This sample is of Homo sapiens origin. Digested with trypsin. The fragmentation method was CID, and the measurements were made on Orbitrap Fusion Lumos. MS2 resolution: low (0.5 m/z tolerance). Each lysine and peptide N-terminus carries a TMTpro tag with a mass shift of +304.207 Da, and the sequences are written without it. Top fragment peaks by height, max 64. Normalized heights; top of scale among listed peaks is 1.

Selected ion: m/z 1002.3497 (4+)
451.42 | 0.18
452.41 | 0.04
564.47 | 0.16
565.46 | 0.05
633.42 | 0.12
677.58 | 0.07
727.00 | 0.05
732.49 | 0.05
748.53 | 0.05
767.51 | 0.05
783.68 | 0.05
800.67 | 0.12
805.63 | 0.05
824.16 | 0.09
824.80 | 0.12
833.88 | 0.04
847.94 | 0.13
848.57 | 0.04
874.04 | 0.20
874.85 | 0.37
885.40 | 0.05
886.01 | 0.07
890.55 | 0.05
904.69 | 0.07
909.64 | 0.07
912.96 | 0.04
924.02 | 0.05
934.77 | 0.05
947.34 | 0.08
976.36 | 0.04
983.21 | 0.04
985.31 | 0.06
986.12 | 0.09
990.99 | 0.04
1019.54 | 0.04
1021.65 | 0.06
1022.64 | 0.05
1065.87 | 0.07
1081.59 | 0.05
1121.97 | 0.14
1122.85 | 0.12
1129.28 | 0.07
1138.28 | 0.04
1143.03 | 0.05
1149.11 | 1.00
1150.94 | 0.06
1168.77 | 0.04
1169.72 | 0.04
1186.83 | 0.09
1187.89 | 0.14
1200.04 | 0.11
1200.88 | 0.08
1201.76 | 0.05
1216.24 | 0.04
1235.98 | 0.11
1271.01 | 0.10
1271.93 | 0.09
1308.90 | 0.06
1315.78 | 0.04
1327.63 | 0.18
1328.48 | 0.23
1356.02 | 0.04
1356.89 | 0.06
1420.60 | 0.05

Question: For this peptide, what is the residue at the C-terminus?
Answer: K, lysine.

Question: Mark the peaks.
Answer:
451.42	y1 +K
564.47	y2 +L
805.63	y4 +QI
934.77	y5 +E
1021.65	y6 +S
1168.77	y7 +F
732.49	b4
1200.04	b17^2
1271.01	b19^2 +AA
1327.63	b20^2 +I
1356.02	b21^2 +G
633.42	a3
874.04	b10^2 or y15-18^2
452.41	y1 13C
565.46	y2 13C

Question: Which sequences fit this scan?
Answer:
  NLEAIVQEIKPTALIGVAAIGGAFSEQILK (0.99)

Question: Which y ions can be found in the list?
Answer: y1, y2, y4, y5, y6 and y7.